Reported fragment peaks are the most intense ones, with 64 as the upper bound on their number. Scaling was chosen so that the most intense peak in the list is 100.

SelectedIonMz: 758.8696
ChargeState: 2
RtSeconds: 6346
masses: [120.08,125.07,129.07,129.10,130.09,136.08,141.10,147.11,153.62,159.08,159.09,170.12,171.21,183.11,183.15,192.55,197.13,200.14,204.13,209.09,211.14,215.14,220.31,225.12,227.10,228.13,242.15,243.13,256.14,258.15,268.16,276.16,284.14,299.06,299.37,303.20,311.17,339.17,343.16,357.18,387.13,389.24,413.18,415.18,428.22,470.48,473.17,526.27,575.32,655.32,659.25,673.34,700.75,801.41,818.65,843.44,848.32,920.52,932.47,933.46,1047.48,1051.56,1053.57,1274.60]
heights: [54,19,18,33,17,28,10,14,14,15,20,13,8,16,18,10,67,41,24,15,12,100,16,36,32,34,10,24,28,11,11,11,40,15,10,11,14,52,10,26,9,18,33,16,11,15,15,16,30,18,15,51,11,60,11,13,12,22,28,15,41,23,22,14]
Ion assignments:
- 147.11: y1 +K
- 276.16: y2 +E
- 389.24: y3 +I
- 575.32: y4 +W
- 801.41: y6 +PE
- 1047.48: y8 +DM
- 243.13: b2 +EI
- 357.18: b3 +N
- 129.10: y1-18
- 130.09: y1-17
- 258.15: y2-18
- 225.12: b2-18
- 339.17: b3-18
- 215.14: a2
- 343.16: int NID
- 413.18: int PEW
- 526.27: int PEWI
- 159.09: Imm-W
Ranking: {"EINIDMPEWIEK": "99%"}
Modified residues: none | Calculated mass: 1515.7279 Da | Mass error: -2.2 ppm | Share of listed intensity explained: 37% | Stretches of unproven order: E1-I2, D5-M6, P7-E8

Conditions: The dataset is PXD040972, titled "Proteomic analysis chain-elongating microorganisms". The sample: organism: Clostridium kluyveri-dominated enrichment culture; material: cell pellet; medium: mineral medium. Proteolytic enzyme: trypsin. Fragmentation by HCD; spectra measured on Q Exactive.